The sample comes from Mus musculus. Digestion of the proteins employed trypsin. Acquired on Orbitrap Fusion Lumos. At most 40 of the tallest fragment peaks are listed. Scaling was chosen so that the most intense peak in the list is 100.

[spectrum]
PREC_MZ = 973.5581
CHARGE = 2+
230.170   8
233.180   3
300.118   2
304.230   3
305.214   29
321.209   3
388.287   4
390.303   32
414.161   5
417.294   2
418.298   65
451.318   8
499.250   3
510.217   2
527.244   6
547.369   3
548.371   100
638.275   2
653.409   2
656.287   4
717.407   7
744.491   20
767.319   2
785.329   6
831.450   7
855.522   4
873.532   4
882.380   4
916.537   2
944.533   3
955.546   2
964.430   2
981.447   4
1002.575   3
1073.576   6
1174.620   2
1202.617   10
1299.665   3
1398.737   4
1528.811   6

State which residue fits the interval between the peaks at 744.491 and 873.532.
The gap equals 129.041 and corresponds to glutamate (E), which has a residue mass of 129.043.

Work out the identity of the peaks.
internal PSD at 300.118 | whole tag at 305.214 | a1 at 390.303 | internal PSDN at 414.161 | b1 at 418.298 | y1 at 451.318 | internal PSDNL at 527.244 | y2 at 548.371 | internal PSDNLE at 656.287 | b4 at 717.407 | y4 at 744.491 | b5 at 831.450 | y5-H2O at 855.522 | y5 at 873.532 | a6 at 916.537 | b6 at 944.533 | y6 at 1002.575 | b7 at 1073.576 | a8 at 1174.620 | b8 at 1202.617 | b9 at 1299.665 | b10 at 1398.737 | y11 at 1528.811

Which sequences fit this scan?
(tmtpro)-IPSDNLEEPVPK(tmtpro)
Estimated confidence: 99%

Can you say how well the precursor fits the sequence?
Theoretical m/z 973.5581; mass error 0.0 ppm.

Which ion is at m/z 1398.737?
m/z: 1398.737 | Ion: b10 | Description: the first 10 residues (IPSDNLEEPV), charge 1+

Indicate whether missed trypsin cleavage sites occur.
Count: 0.

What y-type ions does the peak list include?
y1, y2, y4, y5, y6 and y11.